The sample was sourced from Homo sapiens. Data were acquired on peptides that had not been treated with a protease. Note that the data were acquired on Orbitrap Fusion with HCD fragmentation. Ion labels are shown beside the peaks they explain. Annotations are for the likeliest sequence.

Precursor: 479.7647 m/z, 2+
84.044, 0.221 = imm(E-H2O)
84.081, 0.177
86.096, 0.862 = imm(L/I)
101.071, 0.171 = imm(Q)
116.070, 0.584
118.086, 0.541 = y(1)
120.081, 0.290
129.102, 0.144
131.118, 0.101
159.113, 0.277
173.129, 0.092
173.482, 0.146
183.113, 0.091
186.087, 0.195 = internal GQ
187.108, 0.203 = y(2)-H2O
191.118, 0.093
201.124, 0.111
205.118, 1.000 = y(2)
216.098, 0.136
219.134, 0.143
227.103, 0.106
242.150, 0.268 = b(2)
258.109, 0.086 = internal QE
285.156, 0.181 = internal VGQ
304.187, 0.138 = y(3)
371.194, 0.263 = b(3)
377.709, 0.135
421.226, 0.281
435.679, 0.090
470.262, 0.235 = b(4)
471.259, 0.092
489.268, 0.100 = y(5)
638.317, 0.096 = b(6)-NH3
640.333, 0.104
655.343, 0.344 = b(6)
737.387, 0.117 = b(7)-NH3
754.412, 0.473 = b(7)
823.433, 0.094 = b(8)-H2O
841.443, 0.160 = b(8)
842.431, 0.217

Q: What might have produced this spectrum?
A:
* LQEVGQVSV - 0.99

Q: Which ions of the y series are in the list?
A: y1, y2, y3 and y5.